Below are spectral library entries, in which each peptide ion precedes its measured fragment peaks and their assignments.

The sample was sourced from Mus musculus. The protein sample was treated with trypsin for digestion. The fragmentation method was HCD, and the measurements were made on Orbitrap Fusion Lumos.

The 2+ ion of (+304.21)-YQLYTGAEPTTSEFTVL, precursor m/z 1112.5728
120.080 / 83 imm(F) | 136.075 / 107 imm(Y) |
171.076 / 49 int. TS-H2O | 171.113 / 60 int. PT-CO |
173.128 / 51 int. TV-CO | 178.262 / 558 |
181.097 / 84 int. PT-H2O | 185.092 / 55 |
189.087 / 42 int. TS | 199.108 / 100 int. PT |
201.123 / 39 int. TV | 217.082 / 42 int. SE |
231.113 / 74 int. FT-H2O | 231.170 / 40 y2+ |
247.108 / 45 | 249.124 / 54 int. FT |
259.108 / 45 | 264.134 / 65 |
282.145 / 164 int. PTT-H2O | 300.119 / 75 |
300.156 / 48 int. PTT | 305.214 / 58 tag ion |
351.166 / 91 | 351.203 / 64 |
369.178 / 41 | 378.214 / 35 |
393.175 / 35 int. YTGA | 436.255 / 39 |
436.745 / 69 | 440.282 / 48 a1+ |
447.189 / 34 | 451.321 / 78 |
462.198 / 57 | 468.278 / 218 b1+ |
478.264 / 49 | 480.211 / 65 |
488.236 / 38 | 498.219 / 102 |
506.775 / 221 | 507.294 / 143 |
516.231 / 79 int. PTTSE | 522.359 / 64 |
530.792 / 54 | 551.297 / 46 |
568.344 / 42 a2+ | 595.321 / 46 |
596.336 / 337 b2+ | 606.814 / 60 |
681.425 / 95 a3+ | 701.354 / 36 |
709.421 / 415 b3+ | 728.326 / 60 |
746.337 / 68 | 814.480 / 121 |
844.491 / 62 a4+ | 872.484 / 435 b4+ |
973.536 / 233 b5+ | 977.543 / 45 |
1030.553 / 197 b6+ | 1073.595 / 77 a7+ |
1101.590 / 372 b7+ | 1202.638 / 86 a8+ |
1229.639 / 44 | 1230.633 / 999 b8+
Reliability: 99%

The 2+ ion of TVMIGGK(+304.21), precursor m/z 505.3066
104.053 / 90 imm(M) | 149.045 / 43 |
167.056 / 51 | 171.113 / 14 int. IG |
172.116 / 65 | 173.129 / 447 a2+ |
174.632 / 19 | 178.258 / 45 |
178.267 / 17 | 201.124 / 626 b2+ |
203.121 / 11 int. VM-CO | 210.025 / 13 |
217.137 / 356 int. MI-CO | 223.108 / 10 |
230.170 / 60 | 231.116 / 12 int. VM |
240.134 / 12 | 245.132 / 58 int. MI |
281.051 / 10 | 287.143 / 73 |
299.062 / 49 | 301.059 / 49 |
302.154 / 15 int. MIG | 305.215 / 31 tag ion |
314.154 / 13 b3-H2O+ | 323.226 / 10 |
332.164 / 150 b3+ | 339.728 / 21 y4++ |
344.720 / 12 | 344.976 / 11 |
346.975 / 24 | 361.027 / 12 |
388.289 / 18 | 391.146 / 12 |
400.985 / 49 | 405.251 / 12 y5++ |
417.036 / 17 | 418.996 / 179 |
451.321 / 79 y1+ | 508.342 / 168 y2+ |
547.352 / 11 y3-H2O+ | 564.359 / 12 |
565.364 / 999 y3+ | 678.448 / 265 y4+ |
809.489 / 109 y5+
Reliability: 98%

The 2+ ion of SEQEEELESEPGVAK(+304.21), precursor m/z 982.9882
101.071 / 69 imm(Q) | 101.215 / 28 |
119.637 / 36 | 120.290 / 35 |
121.070 / 33 | 122.247 / 33 |
141.944 / 38 | 149.078 / 46 |
149.086 / 38 | 149.096 / 61 |
149.104 / 55 | 149.113 / 49 |
149.123 / 98 | 149.131 / 206 |
149.140 / 259 | 149.150 / 472 |
149.160 / 201 | 149.170 / 137 |
149.178 / 78 | 149.187 / 65 |
149.196 / 80 | 149.214 / 55 |
149.223 / 35 | 178.255 / 153 |
178.265 / 311 | 180.662 / 45 |
196.522 / 43 | 217.082 / 119 b2+ |
230.170 / 64 | 240.099 / 66 |
241.082 / 130 | 244.923 / 51 |
258.109 / 131 | 259.092 / 119 |
264.987 / 55 | 269.541 / 50 |
275.304 / 44 | 276.843 / 47 |
284.594 / 49 | 294.477 / 49 |
313.727 / 51 | 328.114 / 62 b3-NH3+ |
345.140 / 85 b3+ | 364.653 / 52 |
369.772 / 55 | 370.124 / 84 int. EEE-H2O |
372.176 / 65 int. EEL | 387.152 / 107 int. EQE |
388.135 / 83 int. EEE | 422.350 / 51 |
451.320 / 339 y1+ | 474.184 / 101 b4+ |
501.222 / 57 int. EEEL | 501.818 / 49 |
522.359 / 384 y2+ | 560.740 / 53 |
678.449 / 65 y4+ | 775.500 / 999 y5+ |
777.795 / 52 | 886.529 / 78 y6-H2O+ |
904.538 / 60 y6+ | 991.576 / 120 y7+ |
1120.613 / 58 y8+ | 1392.603 / 60
Reliability: 99%

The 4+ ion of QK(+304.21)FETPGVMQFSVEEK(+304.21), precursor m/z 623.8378
101.071 / 136 a1+ | 102.055 / 81 imm(E) |
104.053 / 165 imm(M) | 110.071 / 116 |
120.081 / 556 imm(F) | 136.076 / 152 |
149.136 / 119 | 149.145 / 223 |
149.155 / 169 | 149.165 / 102 |
155.081 / 102 int. PG | 159.112 / 129 int. SV-CO |
178.255 / 97 | 178.265 / 138 |
187.107 / 77 int. SV | 194.647 / 94 |
201.123 / 143 int. VE-CO | 210.025 / 164 |
221.084 / 249 | 225.043 / 256 |
226.155 / 93 | 229.118 / 126 int. VE |
230.170 / 149 | 239.095 / 549 |
254.150 / 230 int. PGV | 260.106 / 134 int. MQ |
295.103 / 400 | 298.140 / 84 |
299.062 / 220 | 305.215 / 184 tag ion |
313.114 / 84 | 345.155 / 109 |
354.722 / 123 b3++ | 369.122 / 215 |
385.190 / 85 int. PGVM | 388.288 / 191 |
404.283 / 111 | 451.320 / 999 y1+ |
477.262 / 299 | 513.249 / 169 int. PGVMQ |
537.799 / 98 b7-H2O++ | 544.342 / 157 b2-NH3+ |
546.804 / 145 b7++ | 561.368 / 137 b2+ |
562.351 / 162 y2-H2O+ | 573.832 / 100 |
574.333 / 153 | 580.363 / 748 y2+ |
587.333 / 305 b8-H2O++ | 596.338 / 808 b8++ |
652.852 / 97 b9-H2O++ | 661.859 / 146 b9++ |
691.400 / 235 y3-H2O+ | 709.405 / 711 y3+ |
717.384 / 104 | 725.887 / 105 b10++ |
726.389 / 118 b10++ iso1 | 808.472 / 197 y4+ |
820.454 / 118 b4-NH3+ | 837.481 / 133 b4+ |
895.507 / 129 y5+ | 920.516 / 77 b5-H2O+ |
921.506 / 130 b5-NH3+ | 938.528 / 312 b5+
Reliability: 99%